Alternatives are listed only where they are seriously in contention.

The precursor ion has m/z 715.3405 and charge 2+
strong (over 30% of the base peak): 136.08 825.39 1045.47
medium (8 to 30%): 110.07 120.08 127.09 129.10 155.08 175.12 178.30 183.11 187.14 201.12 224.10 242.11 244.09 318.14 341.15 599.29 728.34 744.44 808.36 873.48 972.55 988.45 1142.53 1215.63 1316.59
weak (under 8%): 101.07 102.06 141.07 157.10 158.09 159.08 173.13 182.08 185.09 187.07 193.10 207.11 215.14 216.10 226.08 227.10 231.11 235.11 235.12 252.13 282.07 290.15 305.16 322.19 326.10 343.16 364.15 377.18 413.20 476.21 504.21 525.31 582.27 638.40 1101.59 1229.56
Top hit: ISSPGYPENYFR
P(correct): 99%
Modifications: none
Elemental formula: C66H92N16O20
Theoretical neutral mass: 1428.6674 Da
Error: -0.7 ppm
Intensity explained: 70%
Cleavages seen: 10 of 11
Source protein: Cubilin (O3P69_001286, A0AAW0URK2)
Fragment matches:
ion	m/z
y6	825.39
immonium Y	136.08
y8	1045.47
immonium F	120.08
y1	175.12
int(PG)	155.08
y9	1142.53
y4	599.29
b2-H2O	183.11
y7	988.45
int(SPG)	242.11
int(PEN)	341.15
int(PG-CO)	127.09
int(EN)	244.09
y6-NH3	808.36
y5	728.34
y11	1316.59
int(SPG-H2O)	224.10
int(PGY)	318.14
b2	201.12
immonium E	102.06
int(YPEN)	504.21
int(PE)	227.10
a2	173.13
int(EN-CO)	216.10
int(SP)	185.09
y1-NH3	158.09
y6²⁺	413.20
int(EN-H2O)	226.08
y2-NH3	305.16
y10	1229.56
y4-NH3	582.27
y2	322.19
int(SP-CO)	157.10

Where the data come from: Sample organism: Scylla paramamosain. The digesting enzyme was trypsin. Peptides were fragmented with HCD and the spectra were recorded on Orbitrap Fusion Lumos.